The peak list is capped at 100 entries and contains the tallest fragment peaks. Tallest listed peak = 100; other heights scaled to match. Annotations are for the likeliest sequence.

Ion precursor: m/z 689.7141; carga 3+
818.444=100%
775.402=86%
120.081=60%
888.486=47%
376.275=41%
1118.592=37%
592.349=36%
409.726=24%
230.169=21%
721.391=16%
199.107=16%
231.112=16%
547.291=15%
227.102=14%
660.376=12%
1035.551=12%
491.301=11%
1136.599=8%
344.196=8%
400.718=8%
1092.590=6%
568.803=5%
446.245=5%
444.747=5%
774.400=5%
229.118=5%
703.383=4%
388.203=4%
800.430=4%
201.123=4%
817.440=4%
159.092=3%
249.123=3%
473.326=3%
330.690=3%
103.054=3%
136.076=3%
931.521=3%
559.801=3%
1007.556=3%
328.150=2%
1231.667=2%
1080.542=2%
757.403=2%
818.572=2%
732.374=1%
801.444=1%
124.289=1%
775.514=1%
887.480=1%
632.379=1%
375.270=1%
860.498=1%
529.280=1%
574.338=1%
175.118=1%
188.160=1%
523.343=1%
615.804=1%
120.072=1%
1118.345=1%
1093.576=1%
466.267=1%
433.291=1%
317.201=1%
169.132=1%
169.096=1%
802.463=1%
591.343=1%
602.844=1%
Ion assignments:
- y1 +K[+229.1629], 376.275
- y2 +D, 491.301
- y3 +T, 592.349
- y4 +E, 721.391
- y5 +P, 818.444
- y5(2+), 409.726
- y6 +I, 931.521
- y6(2+), 466.267
- b1 +[+229.1629]-S, 317.201
- b2 +E, 446.245
- b3 +T, 547.291
- b4 +I, 660.376
- b5 +D, 775.402
- b6 +L, 888.486
- b7 +F, 1035.551
- b8 +T, 1136.599
- y3-H2O, 574.338
- y4-H2O, 703.383
- y5-H2O, 800.430
- y5-H2O(2+), 400.718
- b3-H2O, 529.280
- b8-H2O, 1118.592
- b9-H2O, 1231.667
- a4, 632.379
- a7, 1007.556
- int(PE-CO), 199.107
- int(ID-CO), 201.123
- int(PE), 227.102
- int(ID), 229.118
- int(FT-H2O), 231.112
- int(FT), 249.123
- int(PET), 328.150
- Imm-F, 120.081
- tag ion, 230.169
Proposed peptide: [+229.1629]-SETIDLFTIPETDK[+229.1629] (near certain)
Modified residues: a TMT 6/10/11-plex tag on the N-terminus and a TMT 6/10/11-plex tag on K14
Elemental formula: C87[13C]8H153N17[15N]2O31
Precursor mass error: +0.8 ppm
Share of listed intensity explained: 88%
Bonds covered: 13 of 13
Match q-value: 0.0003
Taxon: Qipengyuania flava
Neutral mass: 2066.120 Da

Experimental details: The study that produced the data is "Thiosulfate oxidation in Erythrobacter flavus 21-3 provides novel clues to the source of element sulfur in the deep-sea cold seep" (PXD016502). The sample material stems from Qipengyuania flava. Recorded for this sample: strain: 21-3; genome: CP032228; material: cells; genotype: wild type; medium: 2216E marine broth in artificial seawater. The proteins were cleaved with trypsin. Instrument: Q Exactive Plus, HCD.